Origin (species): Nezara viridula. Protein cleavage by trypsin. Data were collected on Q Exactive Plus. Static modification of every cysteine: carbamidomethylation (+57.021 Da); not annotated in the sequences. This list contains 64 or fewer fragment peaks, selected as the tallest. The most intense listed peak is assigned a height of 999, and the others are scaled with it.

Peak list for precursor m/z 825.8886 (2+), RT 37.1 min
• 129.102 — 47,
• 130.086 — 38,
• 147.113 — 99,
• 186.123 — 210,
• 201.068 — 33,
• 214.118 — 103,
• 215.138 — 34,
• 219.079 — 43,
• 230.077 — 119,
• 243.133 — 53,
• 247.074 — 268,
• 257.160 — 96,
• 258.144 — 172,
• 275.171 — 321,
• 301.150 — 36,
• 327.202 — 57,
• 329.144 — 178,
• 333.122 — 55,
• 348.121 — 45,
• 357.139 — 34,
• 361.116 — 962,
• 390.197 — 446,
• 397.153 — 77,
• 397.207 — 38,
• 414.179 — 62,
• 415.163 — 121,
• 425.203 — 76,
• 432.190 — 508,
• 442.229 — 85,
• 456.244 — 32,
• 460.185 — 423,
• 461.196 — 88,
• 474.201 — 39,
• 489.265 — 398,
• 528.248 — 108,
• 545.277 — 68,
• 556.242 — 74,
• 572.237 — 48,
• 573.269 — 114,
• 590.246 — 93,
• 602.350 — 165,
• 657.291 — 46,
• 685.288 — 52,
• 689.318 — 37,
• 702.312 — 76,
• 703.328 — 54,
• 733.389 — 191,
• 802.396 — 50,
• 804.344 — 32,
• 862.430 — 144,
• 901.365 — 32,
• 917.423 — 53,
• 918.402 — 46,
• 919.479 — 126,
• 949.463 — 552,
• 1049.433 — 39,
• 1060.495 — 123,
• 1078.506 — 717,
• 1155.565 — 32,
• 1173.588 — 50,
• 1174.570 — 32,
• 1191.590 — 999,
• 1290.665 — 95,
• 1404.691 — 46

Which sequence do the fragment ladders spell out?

With m/z 825.8886 and charge 2+, the precursor has a neutral mass of 1649.763 Da.

Take water plus a proton (19.018) as the start and read the y series from the C-terminus:
y1 147.113: +128.095 = K
y2 275.171: +128.058 = Q
y3 390.197: +115.026 = D
y4 489.265: +99.068 = V
y5 602.350: +113.085 = L/I
y6 733.389: +131.039 = M
y7 862.430: +129.041 = E
y8 949.463: +87.033 = S
y9 1078.506: +129.043 = E
y10 1191.590: +113.084 = L/I
y11 1290.665: +99.075 = V
y12 1404.691: +114.026 = N
From the last y ion to the intact peptide (MH+): 246.08 = a gap, perhaps D + M

b-ion ladder, read starting at the N-terminus, from a single proton (1.007):
b2 247.074: +246.067 = a gap, perhaps D + M
b3 361.116: +114.042 = N
b4 460.185: +99.069 = V
b5 573.269: +113.084 = L/I
b6 702.312: +129.043 = E
b 1049.433: +347.121 = residues left unassigned

From these steps alone: [gap 246.067]NVLESEMLVDQK. Any L could be I.

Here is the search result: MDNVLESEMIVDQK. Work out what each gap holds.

246.067: MD, 246.067 by calculation
The peptide's calculated mass is 1649.764 Da.

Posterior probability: 0.99
Ion assignments: 129.102: y1-H2O | 130.086: y1-NH3 | 147.113: y1 | 186.123: internal NV-CO | 214.118: internal NV | 215.138: internal LE-CO | 219.079: a2 | 230.077: internal DN | 243.133: internal LE | 247.074: b2 | 257.160: y2-H2O | 258.144: y2-NH3 | 275.171: y2 | 327.202: internal NVL | 329.144: internal DNV | 333.122: a3 | 348.121: internal SEM | 361.116: b3 | 390.197: y3 | 432.190: a4 | 442.229: internal DNVL | 456.244: internal NVLE | 460.185: b4 | 489.265: y4 | 545.277: a5 | 556.242: b5-NH3 | 573.269: b5 | 602.350: y5 | 685.288: b6-NH3 | 702.312: b6 | 733.389: y6 | 862.430: y7 | 901.365: b8-NH3 | 949.463: y8 | 1049.433: b9 | 1060.495: y9-H2O | 1078.506: y9 | 1173.588: y10-H2O | 1174.570: y10-NH3 | 1191.590: y10 | 1290.665: y11 | 1404.691: y12